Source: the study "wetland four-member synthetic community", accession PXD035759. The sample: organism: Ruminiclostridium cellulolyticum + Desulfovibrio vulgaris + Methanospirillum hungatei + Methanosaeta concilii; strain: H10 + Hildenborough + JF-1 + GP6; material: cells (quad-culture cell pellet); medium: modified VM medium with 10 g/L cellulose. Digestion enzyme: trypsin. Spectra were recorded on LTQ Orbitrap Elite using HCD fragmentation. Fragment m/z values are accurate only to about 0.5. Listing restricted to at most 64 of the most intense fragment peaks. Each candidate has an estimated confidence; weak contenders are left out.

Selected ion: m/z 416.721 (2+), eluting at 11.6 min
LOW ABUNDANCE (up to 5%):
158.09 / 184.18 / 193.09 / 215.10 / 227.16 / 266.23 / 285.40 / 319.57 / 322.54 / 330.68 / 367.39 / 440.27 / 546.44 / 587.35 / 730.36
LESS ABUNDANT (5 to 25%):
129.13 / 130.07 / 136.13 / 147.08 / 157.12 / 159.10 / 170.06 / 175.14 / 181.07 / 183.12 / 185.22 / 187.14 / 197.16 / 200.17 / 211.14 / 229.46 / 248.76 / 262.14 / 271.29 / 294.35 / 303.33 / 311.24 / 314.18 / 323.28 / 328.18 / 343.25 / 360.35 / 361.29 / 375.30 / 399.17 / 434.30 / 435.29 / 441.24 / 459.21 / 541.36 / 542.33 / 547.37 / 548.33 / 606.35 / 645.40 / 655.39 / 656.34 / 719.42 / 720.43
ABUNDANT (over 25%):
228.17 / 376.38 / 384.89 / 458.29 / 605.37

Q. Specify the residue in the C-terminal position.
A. R, that is, arginine.

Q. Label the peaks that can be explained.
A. 157.12 = y1-H2O; 175.14 = y1; 200.17 = a2; 211.14 = b2-NH3; 228.17 = b2; 303.33 = y5^2; 343.25 = y3-H2O; 360.35 = y6^2; 361.29 = y3; 375.30 = b3; 440.27 = y4-H2O; 441.24 = y4-NH3; 458.29 = y4; 459.21 = y4 isotope; 541.36 = b5-H2O; 587.35 = y5-H2O; 605.37 = y5; 606.35 = y5 isotope; 719.42 = y6; 720.43 = y6 isotope

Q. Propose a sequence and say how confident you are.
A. LNM(ox)PSVR
ID confidence: confident, 98%
Alternatives: none

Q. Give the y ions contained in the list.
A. y1, y3, y4, y5 and y6.

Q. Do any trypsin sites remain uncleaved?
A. Missed cleavages: none.

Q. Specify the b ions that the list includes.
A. b2 and b3.

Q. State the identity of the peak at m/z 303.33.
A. The peak at m/z 303.33 is assigned to y5^2, which represents the last 5 residues (MPSVR), charge 2+.